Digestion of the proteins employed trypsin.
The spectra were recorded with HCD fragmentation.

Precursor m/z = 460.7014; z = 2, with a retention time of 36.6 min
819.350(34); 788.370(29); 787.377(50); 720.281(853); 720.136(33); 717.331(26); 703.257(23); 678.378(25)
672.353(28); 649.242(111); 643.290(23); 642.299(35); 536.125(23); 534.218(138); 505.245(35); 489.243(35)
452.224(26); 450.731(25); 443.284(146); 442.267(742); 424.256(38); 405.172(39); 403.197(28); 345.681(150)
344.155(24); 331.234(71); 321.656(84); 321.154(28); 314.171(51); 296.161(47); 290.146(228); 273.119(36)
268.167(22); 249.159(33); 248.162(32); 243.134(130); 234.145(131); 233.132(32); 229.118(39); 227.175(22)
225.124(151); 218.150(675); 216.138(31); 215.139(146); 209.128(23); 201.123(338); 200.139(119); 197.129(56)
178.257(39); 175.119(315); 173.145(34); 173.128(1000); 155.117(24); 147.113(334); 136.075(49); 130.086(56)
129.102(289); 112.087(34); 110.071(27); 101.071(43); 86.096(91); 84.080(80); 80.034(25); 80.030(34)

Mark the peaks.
{"175.119": "y1", "290.146": "y2", "405.172": "y3", "534.218": "y4", "649.242": "y5", "720.281": "y6", "819.350": "y7", "201.123": "b2", "273.119": "y2-NH3", "703.257": "y6-NH3", "173.128": "a2", "112.087": "immonium R-NH3"}

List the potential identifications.
TVADEDDR
Confidence: 99%

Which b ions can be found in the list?
b2.

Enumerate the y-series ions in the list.
y1, y2, y3, y4, y5, y6 and y7.